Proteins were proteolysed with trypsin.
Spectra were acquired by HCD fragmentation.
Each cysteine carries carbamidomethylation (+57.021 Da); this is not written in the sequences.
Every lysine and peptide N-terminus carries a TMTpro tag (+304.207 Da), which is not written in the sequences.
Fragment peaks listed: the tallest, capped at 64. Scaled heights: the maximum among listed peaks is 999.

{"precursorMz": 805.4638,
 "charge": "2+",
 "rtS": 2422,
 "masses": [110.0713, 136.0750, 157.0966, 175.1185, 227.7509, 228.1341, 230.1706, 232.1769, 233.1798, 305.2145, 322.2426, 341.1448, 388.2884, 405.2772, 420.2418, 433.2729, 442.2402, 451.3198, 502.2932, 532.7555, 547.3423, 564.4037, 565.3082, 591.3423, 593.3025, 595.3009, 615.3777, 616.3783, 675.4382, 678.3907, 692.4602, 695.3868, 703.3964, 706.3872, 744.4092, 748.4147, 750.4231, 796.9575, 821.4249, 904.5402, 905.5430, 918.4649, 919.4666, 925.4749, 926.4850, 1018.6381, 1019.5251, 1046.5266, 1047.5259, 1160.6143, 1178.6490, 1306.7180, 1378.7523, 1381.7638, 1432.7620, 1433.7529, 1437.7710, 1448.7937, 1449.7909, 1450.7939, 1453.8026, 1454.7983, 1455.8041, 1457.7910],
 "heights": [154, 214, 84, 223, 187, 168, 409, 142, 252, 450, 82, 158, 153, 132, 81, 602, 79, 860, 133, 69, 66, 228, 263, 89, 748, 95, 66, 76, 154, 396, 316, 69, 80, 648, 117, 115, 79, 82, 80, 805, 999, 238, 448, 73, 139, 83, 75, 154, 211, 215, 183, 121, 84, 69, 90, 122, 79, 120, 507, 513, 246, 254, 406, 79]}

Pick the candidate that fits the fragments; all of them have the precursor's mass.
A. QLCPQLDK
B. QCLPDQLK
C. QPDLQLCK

Option: B; peptide: QCLPDQLK.

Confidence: confident
What each peak is: 305.2145 [cleaved tag] | 341.1448 [int. PDQ] | 405.2772 [a1] | 433.2729 [b1] | 451.3198 [y1] | 564.4037 [y2] | 565.3082 [a2] | 593.3025 [b2] | 675.4382 [y3-NH3] | 678.3907 [a3] | 692.4602 [y3] | 706.3872 [b3] | 796.9575 [prec-NH3^2] | 904.5402 [y5] | 918.4649 [b5] | 1046.5266 [b6]